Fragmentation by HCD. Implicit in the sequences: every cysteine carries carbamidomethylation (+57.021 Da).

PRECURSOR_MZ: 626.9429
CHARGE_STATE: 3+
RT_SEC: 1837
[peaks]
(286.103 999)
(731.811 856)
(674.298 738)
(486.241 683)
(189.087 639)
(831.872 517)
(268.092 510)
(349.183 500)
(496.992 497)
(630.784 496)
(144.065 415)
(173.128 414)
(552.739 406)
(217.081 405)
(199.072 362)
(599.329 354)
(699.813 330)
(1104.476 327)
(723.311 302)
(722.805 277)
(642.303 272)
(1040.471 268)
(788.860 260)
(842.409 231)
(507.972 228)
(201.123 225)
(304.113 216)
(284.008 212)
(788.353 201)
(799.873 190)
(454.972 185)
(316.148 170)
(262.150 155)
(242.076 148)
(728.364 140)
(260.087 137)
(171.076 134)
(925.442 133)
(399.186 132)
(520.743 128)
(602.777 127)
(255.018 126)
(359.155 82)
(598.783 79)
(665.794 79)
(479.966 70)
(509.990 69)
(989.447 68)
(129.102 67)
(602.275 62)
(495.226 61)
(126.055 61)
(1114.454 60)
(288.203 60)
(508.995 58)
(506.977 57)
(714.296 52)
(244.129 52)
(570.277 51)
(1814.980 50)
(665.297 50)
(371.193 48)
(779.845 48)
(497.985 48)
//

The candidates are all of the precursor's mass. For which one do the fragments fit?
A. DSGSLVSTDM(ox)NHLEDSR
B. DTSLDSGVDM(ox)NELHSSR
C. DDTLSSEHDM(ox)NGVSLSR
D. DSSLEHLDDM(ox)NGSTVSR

Option B. The matched b and y ions number 2 for A, 18 for B, 3 for C and 2 for D.

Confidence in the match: near certain, 99%
Fragment assignments: [(262.150, "y2"), (349.183, "y3"), (486.241, "y4"), (599.329, "y5"), (728.364, "y6"), (842.409, "y7"), (989.447, "y8"), (495.226, "y8(2+)"), (1104.476, "y9"), (552.739, "y9(2+)"), (602.275, "y10(2+)"), (630.784, "y11(2+)"), (674.298, "y12(2+)"), (731.811, "y13(2+)"), (788.353, "y14(2+)"), (831.872, "y15(2+)"), (217.081, "b2"), (304.113, "b3"), (925.442, "y8-CH4SO"), (1040.471, "y9-CH4SO"), (520.743, "y9-CH4SO(2+)"), (570.277, "y10-CH4SO(2+)"), (598.783, "y11-CH4SO(2+)"), (642.303, "y12-CH4SO(2+)"), (665.297, "y12-H2O(2+)"), (665.794, "y12-NH3(2+)"), (699.813, "y13-CH4SO(2+)"), (722.805, "y13-H2O(2+)"), (779.845, "y14-NH3(2+)"), (799.873, "y15-CH4SO(2+)"), (199.072, "b2-H2O"), (286.103, "b3-H2O"), (399.186, "b4-H2O"), (189.087, "a2"), (173.128, "int. SL-CO"), (201.123, "int. SL"), (242.076, "int. DSG-H2O"), (244.129, "int. SGV"), (260.087, "int. DSG"), (316.148, "int. SLD"), (359.155, "int. DSGV"), (723.311, "y13-H2O(2+) iso1"), (788.860, "y14(2+) iso1")]